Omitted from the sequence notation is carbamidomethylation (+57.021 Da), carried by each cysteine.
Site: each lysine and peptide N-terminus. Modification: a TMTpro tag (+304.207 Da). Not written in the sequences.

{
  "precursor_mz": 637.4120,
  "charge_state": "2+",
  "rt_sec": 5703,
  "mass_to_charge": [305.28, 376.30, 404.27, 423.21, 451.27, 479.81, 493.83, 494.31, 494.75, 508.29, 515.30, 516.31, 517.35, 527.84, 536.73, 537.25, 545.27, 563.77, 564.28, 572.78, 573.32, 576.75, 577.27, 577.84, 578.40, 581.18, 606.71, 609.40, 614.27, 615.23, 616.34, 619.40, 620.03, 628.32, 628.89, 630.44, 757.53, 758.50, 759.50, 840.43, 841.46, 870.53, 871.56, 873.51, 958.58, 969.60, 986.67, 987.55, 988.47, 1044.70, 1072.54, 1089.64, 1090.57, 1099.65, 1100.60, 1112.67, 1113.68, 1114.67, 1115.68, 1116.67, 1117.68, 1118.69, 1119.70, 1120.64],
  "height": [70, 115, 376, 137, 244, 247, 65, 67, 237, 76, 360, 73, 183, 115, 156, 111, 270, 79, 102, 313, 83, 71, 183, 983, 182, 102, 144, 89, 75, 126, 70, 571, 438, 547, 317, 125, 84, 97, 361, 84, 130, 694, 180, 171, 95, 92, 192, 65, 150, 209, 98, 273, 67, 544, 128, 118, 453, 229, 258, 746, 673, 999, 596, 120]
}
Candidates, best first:
#1 VLLENLLR	0.99
Chemical formula: C52[13C]7H105N13[15N]2O15 | Theoretical neutral mass: 1272.8090 Da | Precursor mass error: +0.3 ppm | Backbone bonds with an ion: 7 of 7 | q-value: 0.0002 | Measured neutral mass: 1272.809 Da
Ion assignments: 376.30 a1, 404.27 b1, 515.30 y4, 516.31 y4 13C, 517.35 b2, 628.32 precursor-H2O(2+), 630.44 b3, 757.53 y6, 759.50 b4, 870.53 y7, 871.56 y7 13C, 873.51 b5, 958.58 a6, 969.60 b6-NH3, 986.67 b6, 987.55 b6 13C, 1099.65 b7, 1100.60 b7 13C

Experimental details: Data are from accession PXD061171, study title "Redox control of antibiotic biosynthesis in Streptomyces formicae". Origin (species): Streptomyces formicae. Sample details: material: whole-cell biomass; medium: SFM agar; time: 5 days growth. Peptides were produced with trypsin as the protease. Fragment spectra were generated by CID and measured on Orbitrap Eclipse. Expect fragment mass errors of up to 0.5 m/z.